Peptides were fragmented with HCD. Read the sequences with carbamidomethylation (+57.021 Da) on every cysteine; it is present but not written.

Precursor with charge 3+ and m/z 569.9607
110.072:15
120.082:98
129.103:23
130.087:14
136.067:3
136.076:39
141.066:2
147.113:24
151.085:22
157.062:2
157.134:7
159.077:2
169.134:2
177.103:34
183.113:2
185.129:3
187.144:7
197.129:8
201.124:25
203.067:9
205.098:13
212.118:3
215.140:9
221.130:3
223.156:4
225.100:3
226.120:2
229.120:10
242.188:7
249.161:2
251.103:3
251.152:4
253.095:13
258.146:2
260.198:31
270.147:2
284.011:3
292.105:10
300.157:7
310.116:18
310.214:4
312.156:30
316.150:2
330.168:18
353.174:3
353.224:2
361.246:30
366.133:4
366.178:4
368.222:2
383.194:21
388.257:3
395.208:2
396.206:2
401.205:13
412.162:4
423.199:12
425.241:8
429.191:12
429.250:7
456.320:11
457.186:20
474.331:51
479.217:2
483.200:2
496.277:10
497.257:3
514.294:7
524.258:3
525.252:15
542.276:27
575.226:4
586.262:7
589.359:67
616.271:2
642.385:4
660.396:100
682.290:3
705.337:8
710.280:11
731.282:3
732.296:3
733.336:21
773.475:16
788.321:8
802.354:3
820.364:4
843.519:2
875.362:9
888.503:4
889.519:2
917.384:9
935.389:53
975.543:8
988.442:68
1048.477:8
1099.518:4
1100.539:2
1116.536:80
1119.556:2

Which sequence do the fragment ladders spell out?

The uncharged mass of the precursor at m/z 569.9607 (3+) is 1706.860 Da.

Starting from water plus a proton (19.018), the y series reads from the C-terminus:
y1 147.113: +128.095 = K
y2 260.198: +113.085 = L/I
y3 361.246: +101.048 = T
y4 474.331: +113.085 = L/I
y5 589.359: +115.028 = D
y6 660.396: +71.037 = A
y7 773.475: +113.079 = L/I
y8 888.503: +115.028 = D
y9 975.543: +87.040 = S
Step from the last y ion to MH+: 732.32 = a gap (residues unknown)

b-ion series, N-terminus onward, starting at 1.007 (a proton):
b2 205.098: +204.091 = a gap (could be F + G, in either order)
b4 457.186: +252.088 = a gap (could be D + H, in either order)
b6 733.336: +276.150 = a gap (could be L/I + Y, in either order)
b7 820.364: +87.028 = S
b8 935.389: +115.025 = D
b9 1048.477: +113.088 = L/I

So far the sequence reads {204.091}{252.088}{276.150}SDLADLTLK, with masses in place of the unread parts. Each L may be isoleucine.

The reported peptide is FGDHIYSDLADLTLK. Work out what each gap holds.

The gap of 204.091 is FG, calculated 204.090.
The gap of 252.088 is DH, calculated 252.086.
The gap of 276.150 is IY, calculated 276.147.
Whole peptide: calculated 1706.852 Da, measured 1706.860.

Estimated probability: 99%
Labelled peaks:
y6+: 660.396
imm. F: 120.082
y5+: 589.359
b8+: 935.389
y4+: 474.331
imm. Y: 136.076
a2+: 177.103
y2+: 260.198
y3+: 361.246
int. DLT-H2O: 312.156
int. DL-CO: 201.124
y1+: 147.113
y1-H2O+: 129.103
b6+: 733.336
b4+: 457.186
int. DLT: 330.168
int. GDH: 310.116
y7+: 773.475
imm. H: 110.072
y1-NH3+: 130.087
b2+: 205.098
int. DH: 253.095
int. ADLT: 401.205
int. GDHI: 423.199
a4+: 429.191
y4-H2O+: 456.320
int. DL: 229.120
int. LT: 215.140
int. SD: 203.067
b8-H2O+: 917.384
int. LT-H2O: 197.129
a6+: 705.337
y9+: 975.543
b9+: 1048.477
y2-H2O+: 242.188
int. LA-CO: 157.134
int. LT-CO: 187.144
int. DLA: 300.157
y6-H2O+: 642.385
y8+: 888.503
int. HI-CO: 223.156
int. HI: 251.152
int. DHI: 366.178
int. YSD: 366.133
b7+: 820.364
b7-H2O+: 802.354
int. YS: 251.103
int. DH-CO: 225.100
int. LA: 185.129
int. SDL: 316.150
int. IYSD: 479.217